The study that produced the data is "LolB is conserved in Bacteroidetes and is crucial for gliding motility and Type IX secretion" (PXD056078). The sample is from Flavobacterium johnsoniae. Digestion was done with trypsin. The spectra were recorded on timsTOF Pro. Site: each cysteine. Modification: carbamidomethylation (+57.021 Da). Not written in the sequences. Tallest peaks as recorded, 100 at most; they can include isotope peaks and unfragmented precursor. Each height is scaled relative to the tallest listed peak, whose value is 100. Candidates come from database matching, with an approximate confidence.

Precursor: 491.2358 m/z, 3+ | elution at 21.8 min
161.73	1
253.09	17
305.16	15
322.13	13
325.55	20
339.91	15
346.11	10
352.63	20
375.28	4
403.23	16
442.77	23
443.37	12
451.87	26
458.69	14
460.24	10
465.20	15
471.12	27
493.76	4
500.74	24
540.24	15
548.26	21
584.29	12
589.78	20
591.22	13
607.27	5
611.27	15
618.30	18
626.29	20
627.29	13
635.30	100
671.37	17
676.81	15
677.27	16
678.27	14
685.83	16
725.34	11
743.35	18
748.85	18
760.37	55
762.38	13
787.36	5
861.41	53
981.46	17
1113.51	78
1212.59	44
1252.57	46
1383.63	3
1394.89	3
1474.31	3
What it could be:
#1 TTGVDHTWNGVER, probability 0.99
Modified residues: none
Calculated monoisotopic mass: 1470.6852 Da
Precursor mass error: +0.3 ppm
Share of listed intensity explained: 53%
Backbone bonds with an ion: 8 of 12
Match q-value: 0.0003
Observed mass: 1470.686 Da
Specificity: one end was not made by the enzyme
Order not shown by the fragments: D5-H6, W8-N9, V11-R13
Annotated peaks: 635.30 y11++, 1113.51 y9, 760.37 y6, 861.41 y7, 1252.57 y11-NH3, 1212.59 y10, 548.26 y9-H2O++, 626.29 y11-H2O++, 743.35 y6-NH3, 981.46 y8-NH3, 403.23 y3, 685.83 y12++, 611.27 b6, 676.81 y12-H2O++, 460.24 y4